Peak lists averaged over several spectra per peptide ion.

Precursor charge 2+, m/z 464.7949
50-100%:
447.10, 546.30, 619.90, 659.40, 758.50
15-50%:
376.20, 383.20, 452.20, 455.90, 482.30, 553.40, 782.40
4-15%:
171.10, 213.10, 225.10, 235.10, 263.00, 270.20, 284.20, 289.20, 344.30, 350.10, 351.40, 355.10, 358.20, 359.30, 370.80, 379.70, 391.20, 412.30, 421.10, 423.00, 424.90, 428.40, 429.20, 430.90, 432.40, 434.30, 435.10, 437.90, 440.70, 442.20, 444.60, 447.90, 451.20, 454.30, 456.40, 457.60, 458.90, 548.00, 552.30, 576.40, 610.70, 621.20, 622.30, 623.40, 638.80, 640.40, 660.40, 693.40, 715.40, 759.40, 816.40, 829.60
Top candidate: VAVLVASAAK 0.99
Share of listed intensity explained: 59% | Bond coverage: 8 of 9 | Source protein: Diphosphomevalonate decarboxylase (mvd1, O13963) | Position in protein: 197-206 | Taxon: Schizosaccharomyces pombe
Peak assignments:
- 289.20: y3 +AAK
- 376.20: y4 +S
- 447.10: y5 +A
- 546.30: y6 +V
- 659.40: y7 +L
- 758.50: y8 +V
- 379.70: y8++
- 829.60: y9 +A
- 171.10: b2 +VA
- 270.20: b3 +V
- 383.20: b4 +L
- 482.30: b5 +V
- 553.40: b6 +A
- 640.40: b7 +S
- 782.40: b9 +AA
- 358.20: y4-H2O
- 429.20: y5-H2O
- 622.30: b7-H2O
- 693.40: b8-H2O
- 454.30: a5
- 455.90: p-H2O++
- 660.40: y7 isotope
- 759.40: y8 isotope

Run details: Sample: Schizosaccharomyces pombe. Tandem mass spectra were obtained by CID. Low-resolution MS/MS; allow 0.5 m/z on fragment masses.